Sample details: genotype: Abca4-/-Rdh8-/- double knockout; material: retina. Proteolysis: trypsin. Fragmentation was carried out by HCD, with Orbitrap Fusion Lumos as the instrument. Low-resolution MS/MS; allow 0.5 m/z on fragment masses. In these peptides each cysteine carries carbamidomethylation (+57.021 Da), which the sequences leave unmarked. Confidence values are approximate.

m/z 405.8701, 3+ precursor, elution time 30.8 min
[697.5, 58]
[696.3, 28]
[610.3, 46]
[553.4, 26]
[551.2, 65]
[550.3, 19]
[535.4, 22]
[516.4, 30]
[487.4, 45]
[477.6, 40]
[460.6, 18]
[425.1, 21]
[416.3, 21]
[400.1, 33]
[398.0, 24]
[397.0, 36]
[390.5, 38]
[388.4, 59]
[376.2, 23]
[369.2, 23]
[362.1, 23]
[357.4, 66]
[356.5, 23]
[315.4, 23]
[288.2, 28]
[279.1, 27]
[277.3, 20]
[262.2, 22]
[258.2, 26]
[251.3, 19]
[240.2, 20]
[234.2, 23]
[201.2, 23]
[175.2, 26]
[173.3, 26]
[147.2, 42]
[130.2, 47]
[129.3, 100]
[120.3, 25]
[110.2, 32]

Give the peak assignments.
ion	m/z
b10^2	477.6
prec-H2O^3	400.1
immonium H	110.2
a2	173.3
y1	175.2
b3	258.2
b6	553.4
b8^2	369.2
b2	201.2
y2	262.2
b5	416.3
b3-H2O or y4^2	240.2
b6^2	277.3
y5	550.3

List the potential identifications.
SLGASHLAGCSR - 99%